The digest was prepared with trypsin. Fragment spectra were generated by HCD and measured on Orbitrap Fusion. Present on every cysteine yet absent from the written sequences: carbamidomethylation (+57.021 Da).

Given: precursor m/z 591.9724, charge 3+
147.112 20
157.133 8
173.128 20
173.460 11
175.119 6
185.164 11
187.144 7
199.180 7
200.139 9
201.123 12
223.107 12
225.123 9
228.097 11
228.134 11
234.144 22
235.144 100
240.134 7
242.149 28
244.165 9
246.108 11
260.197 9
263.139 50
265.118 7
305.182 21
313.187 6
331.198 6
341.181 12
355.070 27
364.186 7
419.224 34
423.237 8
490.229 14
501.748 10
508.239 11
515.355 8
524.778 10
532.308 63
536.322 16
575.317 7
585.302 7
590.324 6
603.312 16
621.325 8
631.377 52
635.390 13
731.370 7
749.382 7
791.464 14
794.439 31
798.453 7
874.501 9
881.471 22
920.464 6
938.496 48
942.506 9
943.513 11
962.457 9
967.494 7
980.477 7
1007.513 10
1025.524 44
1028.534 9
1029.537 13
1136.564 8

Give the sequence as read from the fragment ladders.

Precursor (3+) at m/z 591.9724: neutral mass 1772.895 Da.

y series, reading in from the C-terminus, initial value water plus a proton (19.018):
y1 147.112: +128.094 = K
y2 234.144: +87.032 = S
y3 305.182: +71.038 = A
y4 419.224: +114.042 = N
y5 532.308: +113.084 = L/I
y6 631.377: +99.069 = V
y7 794.439: +163.062 = Y
y8 881.471: +87.032 = S
y9 938.496: +57.025 = G
y10 1025.524: +87.028 = S
Last y ion to MH+: 748.38 = a gap (residues unknown)

The b series is read from the N-terminus and starts from a proton (1.007):
b2 263.139: +262.132 = possibly V + Y
b3 364.186: +101.047 = T
b5 508.239: +144.053 = possibly G + S
b6 621.325: +113.086 = L/I
b7 749.382: +128.057 = Q

That gives (262.132 Da)T(144.053 Da)LQSGSYVLNASK; these steps do not settle the rest. L is written for L/I.

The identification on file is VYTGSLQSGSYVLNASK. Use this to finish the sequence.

262.132 = VY (calculated 262.132)
144.053 = GS (calculated 144.053)
Whole peptide: calculated 1772.894 Da, measured 1772.895.

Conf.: almost certain
Ion assignments:
235.144,a2
532.308,y5
631.377,y6
263.139,b2
938.496,y9
1025.524,y10
419.224,y4
794.439,y7
242.149,int(LQ)
234.144,y2
881.471,y8
305.182,y3
147.112,y1
173.128,int(SL-CO)
603.312,b6-H2O
490.229,b5-H2O
201.123,int(SL)
228.097,int(TGS-H2O)
246.108,int(TGS)
228.134,int(LN)
508.239,b5
1007.513,y10-H2O
200.139,int(LN-CO)
962.457,b10-H2O
621.325,b6
1136.564,y11-NH3
265.118,int(YT)
749.382,b7
364.186,b3
731.370,b7-H2O